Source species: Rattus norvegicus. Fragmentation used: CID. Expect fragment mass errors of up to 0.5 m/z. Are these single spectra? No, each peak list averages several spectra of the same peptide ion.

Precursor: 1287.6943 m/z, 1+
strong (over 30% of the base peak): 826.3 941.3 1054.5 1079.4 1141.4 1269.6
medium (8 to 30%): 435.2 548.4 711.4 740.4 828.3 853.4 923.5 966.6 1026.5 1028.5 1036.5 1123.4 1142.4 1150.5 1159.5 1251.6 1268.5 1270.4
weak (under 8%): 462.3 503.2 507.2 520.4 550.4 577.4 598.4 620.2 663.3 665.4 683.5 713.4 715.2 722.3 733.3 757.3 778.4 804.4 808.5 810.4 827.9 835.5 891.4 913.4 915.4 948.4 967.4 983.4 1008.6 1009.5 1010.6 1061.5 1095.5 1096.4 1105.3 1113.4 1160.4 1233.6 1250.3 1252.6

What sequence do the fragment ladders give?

With m/z 1287.6943 and charge 1+, the precursor has a neutral mass of 1286.687 Da.

y series from the C-terminal end, starting value H2O + H+ (19.018):
y(n) 740.4: +721.4 = unidentified residues
y(n) 853.4: +113.0 = L/I
y(n) 966.6: +113.2 = L/I
y(n) 1079.4: +112.8 = L/I
y(n) 1150.5: +71.1 = A
Beyond the last y ion, up to the whole peptide (MH+): 137.2 = H

b-ion ladder, read starting at the N-terminus, from a single proton (1.007):
b(n) 435.2: +434.2 = unidentified residues
b(n) 548.4: +113.2 = L/I
b(n) 711.4: +163.0 = Y
b(n) 826.3: +114.9 = D
b(n) 941.3: +115.0 = D
b(n) 1054.5: +113.2 = L/I
b(n) 1141.4: +86.9 = S
From the last b ion to the whole peptide (MH+, less water): 128.3 = K/Q

Peptide: HALIIYDDLSK | calculated mass: 1286.687 Da. Note that the steps do not separate L from I or K from Q.

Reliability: confident, 99%
Peak assignments: 435.2 is b4 | 548.4 is b5 | 711.4 is b6 | 740.4 is y6 | 826.3 is b7 | 853.4 is y7 | 923.5 is b8-H2O | 941.3 is b8 | 966.6 is y8 | 967.4 is y8 isotope | 1026.5 is a9 | 1036.5 is b9-H2O | 1054.5 is b9 | 1079.4 is y9 | 1123.4 is b10-H2O | 1141.4 is b10 | 1142.4 is b10 isotope | 1150.5 is y10 | 1269.6 is precursor-H2O